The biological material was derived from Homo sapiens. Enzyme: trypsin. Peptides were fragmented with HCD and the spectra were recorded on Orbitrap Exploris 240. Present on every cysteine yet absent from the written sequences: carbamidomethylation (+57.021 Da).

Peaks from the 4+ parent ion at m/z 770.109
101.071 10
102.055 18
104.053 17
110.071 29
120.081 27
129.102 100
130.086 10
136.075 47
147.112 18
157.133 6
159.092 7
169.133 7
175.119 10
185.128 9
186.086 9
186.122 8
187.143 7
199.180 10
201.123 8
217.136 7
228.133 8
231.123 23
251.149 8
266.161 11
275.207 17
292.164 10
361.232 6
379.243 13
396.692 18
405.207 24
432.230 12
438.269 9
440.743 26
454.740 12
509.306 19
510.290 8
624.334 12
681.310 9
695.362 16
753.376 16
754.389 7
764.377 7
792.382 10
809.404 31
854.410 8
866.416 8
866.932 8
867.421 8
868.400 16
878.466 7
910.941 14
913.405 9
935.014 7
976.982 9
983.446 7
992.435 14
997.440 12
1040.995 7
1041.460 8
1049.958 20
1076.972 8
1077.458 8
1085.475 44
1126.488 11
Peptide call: KHIMGQNVADYMRYLMEEDEDAYKK
Confidence: very strong
Share of listed intensity explained: 71%; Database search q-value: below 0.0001; Source protein: Large ribosomal subunit protein uL18 (RPL5, P46777); Protein positions: 197-221; Neutral mass: 3076.407 Da; Order not shown by the fragments: K1-H2, G5-Q6, Y11-Y14
Peak annotations:
ion	m/z
y1+	147.11
y2+	275.21
y3+	438.27
y4+	509.31
y5+	624.33
y6+	753.38
y7+	868.40
y8+	997.44
y9+	1126.49
y15++	992.44
y16++	1049.96
y17++	1085.48
b2+	266.16
b3+	379.24
b4+	510.29
b6+	695.36
b7+	809.40
b7++	405.21
b8++	454.74
b14++	854.41
b15++	910.94
b17++	1041.00
y1-H2O+	129.10
y1-NH3+	130.09
y15-H2O++	983.45
y17-NH3++	1076.97
b3-H2O+	361.23
b7-NH3+	792.38
b7-NH3++	396.69
GQ internal	186.09
HI internal	251.15
YK internal	292.16
immonium Q	101.07
immonium E	102.06
immonium M	104.05
immonium H	110.07
immonium Y	136.08